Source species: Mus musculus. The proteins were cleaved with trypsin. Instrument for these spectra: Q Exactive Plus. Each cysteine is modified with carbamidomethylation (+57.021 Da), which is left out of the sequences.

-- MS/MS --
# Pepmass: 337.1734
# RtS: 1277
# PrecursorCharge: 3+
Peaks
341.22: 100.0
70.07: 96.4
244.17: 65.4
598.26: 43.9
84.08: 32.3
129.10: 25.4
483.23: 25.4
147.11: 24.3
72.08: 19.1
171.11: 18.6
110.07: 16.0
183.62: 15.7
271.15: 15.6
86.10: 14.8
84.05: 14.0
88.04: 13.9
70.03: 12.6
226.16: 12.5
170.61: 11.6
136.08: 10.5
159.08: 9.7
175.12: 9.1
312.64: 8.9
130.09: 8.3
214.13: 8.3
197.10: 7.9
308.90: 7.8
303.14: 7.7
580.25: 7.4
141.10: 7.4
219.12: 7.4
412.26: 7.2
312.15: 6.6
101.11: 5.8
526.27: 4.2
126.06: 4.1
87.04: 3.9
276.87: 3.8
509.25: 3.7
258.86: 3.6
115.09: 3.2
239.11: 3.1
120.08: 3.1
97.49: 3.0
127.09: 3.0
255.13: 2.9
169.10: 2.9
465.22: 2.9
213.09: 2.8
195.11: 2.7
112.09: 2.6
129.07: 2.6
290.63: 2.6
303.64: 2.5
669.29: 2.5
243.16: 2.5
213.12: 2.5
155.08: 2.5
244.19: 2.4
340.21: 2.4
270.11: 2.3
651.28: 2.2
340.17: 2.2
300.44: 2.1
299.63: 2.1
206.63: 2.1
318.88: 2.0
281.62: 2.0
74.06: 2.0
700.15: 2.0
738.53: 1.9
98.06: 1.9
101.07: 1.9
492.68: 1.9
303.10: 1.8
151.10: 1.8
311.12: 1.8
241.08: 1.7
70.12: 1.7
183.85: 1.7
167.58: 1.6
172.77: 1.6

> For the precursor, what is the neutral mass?
From (m/z − 1.00728) × 3 we get 1008.498 Da.

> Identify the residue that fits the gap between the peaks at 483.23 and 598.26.
The gap amounts to 115.03; the matching residue is aspartate (D) at residue mass 115.03.

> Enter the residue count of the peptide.
10 amino acid residues.

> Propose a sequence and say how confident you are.
GRGPDDAPPK (very strong, 99%)

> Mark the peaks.
147.11 y1
74.06 y1^2
244.17 y2
341.22 y3
171.11 y3^2
412.26 y4
206.63 y4^2
214.13 b2
271.15 b3
483.23 b5
598.26 b6
299.63 b6^2
669.29 b7
129.10 y1-H2O
130.09 y1-NH3
226.16 y2-H2O
197.10 b2-NH3
465.22 b5-H2O
580.25 b6-H2O
290.63 b6-H2O^2
651.28 b7-H2O
243.16 a3
127.09 int GP-CO
141.10 int AP-CO
155.08 int GP
169.10 int AP
195.11 int PP
213.09 int PD
270.11 int GPD
70.07 immonium P
84.08 immonium K-NH3
88.04 immonium D
101.11 immonium K
112.09 immonium R-NH3

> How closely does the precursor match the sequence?
-0.5 ppm, based on a calculated m/z of 337.1736.